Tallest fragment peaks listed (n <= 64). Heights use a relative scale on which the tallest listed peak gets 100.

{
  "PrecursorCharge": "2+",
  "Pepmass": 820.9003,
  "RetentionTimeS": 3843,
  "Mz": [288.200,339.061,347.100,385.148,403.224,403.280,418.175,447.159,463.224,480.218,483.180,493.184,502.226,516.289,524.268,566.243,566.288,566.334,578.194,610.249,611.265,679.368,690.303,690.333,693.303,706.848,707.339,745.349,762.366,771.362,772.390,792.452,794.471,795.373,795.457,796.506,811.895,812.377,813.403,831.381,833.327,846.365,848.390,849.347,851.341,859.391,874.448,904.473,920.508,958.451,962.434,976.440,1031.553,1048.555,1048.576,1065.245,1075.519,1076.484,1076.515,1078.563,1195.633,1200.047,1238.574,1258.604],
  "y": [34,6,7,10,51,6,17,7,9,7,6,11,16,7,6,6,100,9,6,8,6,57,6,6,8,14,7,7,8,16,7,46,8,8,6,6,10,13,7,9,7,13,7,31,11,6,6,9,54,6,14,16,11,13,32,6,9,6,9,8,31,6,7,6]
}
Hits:
- VEGC[+57.0215]FQQLLYDIR | very high
Monoisotopic mass: 1639.8028 Da
Share of listed intensity explained: 62%
Cleavages seen: 10 of 12
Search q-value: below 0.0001
Order taken from the database: G3-C4, I12-R13
Labelled peaks:
  288.200 y2
  403.224 y3
  566.288 y4
  679.368 y5
  792.452 y6
  920.508 y7
  1048.576 y8
  1195.633 y9
  706.848 y11 2+
  771.362 y12 2+
  849.347 b7
  962.434 b8
  1075.519 b9
  1238.574 b10
  1031.553 y8-NH3
  762.366 y12-H2O 2+
  811.895 parent-H2O 2+
  812.377 parent-NH3 2+
  347.100 int EGC[+57.0215]
  493.184 int GC[+57.0215]FQ
  1076.515 b9 isotope

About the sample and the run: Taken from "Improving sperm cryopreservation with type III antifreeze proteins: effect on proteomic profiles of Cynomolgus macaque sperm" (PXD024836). Washed sperm were sonicated in lysis buffer, and protein was quantified by BCA and digested with trypsin. Peptides were separated on a 25 cm C18 column with a nanoElute UHPLC and analysed label-free on a timsTOF Pro in PASEF mode. Sample details: organism: Macaca fascicularis; material: sperm. For digestion, trypsin was used. The instrument in this experiment was timsTOF Pro.